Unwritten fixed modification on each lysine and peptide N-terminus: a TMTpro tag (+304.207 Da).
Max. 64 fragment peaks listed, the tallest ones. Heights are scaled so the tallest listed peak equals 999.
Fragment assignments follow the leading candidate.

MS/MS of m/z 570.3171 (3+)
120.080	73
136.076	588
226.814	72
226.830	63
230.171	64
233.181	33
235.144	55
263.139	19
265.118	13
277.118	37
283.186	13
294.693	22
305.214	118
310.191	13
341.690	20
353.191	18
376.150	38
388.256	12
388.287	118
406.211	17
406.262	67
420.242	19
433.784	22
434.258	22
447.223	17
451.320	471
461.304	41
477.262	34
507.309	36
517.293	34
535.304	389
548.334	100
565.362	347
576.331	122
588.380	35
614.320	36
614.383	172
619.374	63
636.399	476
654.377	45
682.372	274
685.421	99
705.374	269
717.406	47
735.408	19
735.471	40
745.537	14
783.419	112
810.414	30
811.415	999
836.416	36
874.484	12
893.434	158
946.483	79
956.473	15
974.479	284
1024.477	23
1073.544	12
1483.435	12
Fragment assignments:
y1 +K: 451.320
y2 +N: 565.362
y2++: 283.186
y3 +A: 636.399
y4 +V: 735.471
b1 +T: 406.262
b2 +E: 535.304
b3 +F: 682.372
b4 +E: 811.415
b5 +Y: 974.479
b6 +V: 1073.544
y2-NH3: 548.334
y3-NH3: 619.374
y3-NH3++: 310.191
b2-H2O: 517.293
b5-H2O: 956.473
a2: 507.309
a3: 654.377
a4: 783.419
a5: 946.483
YV-CO internal: 235.144
YV internal: 263.139
EF internal: 277.118
immonium F: 120.080
immonium Y: 136.076
cleaved tag: 305.214
Peptide candidates:
  TEFEYVANK (99%)
Modified residues: only the fixed ones | Calculated monoisotopic mass: 1707.9329 Da | Intensity explained: 73% | Cleavages seen: 8 of 8 | Protein match: LPS biosynthesis protein WbpG (wbpG, Q6MME4) | Organism: Bdellovibrio bacteriovorus | Observed mass: 1707.929 Da
Another precursor seems to contribute: DGVEMGMAYK/3 at m/z 570.30, with b2 477.262, b3 576.331, y2 614.383, y3 685.421, b4 705.374, b5 836.416, b6 893.434, b7 1024.477

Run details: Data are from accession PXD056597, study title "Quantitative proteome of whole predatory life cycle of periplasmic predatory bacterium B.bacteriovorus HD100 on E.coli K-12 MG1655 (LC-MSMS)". Species sampled: Bdellovibrio bacteriovorus HD100. Sample details: strain: HD100 and K-12 MG1655; material: cell pellet; genotype: wild type; medium: Ca/HEPES buffer. Digestion was done with trypsin. The instrument used was Orbitrap Fusion Lumos.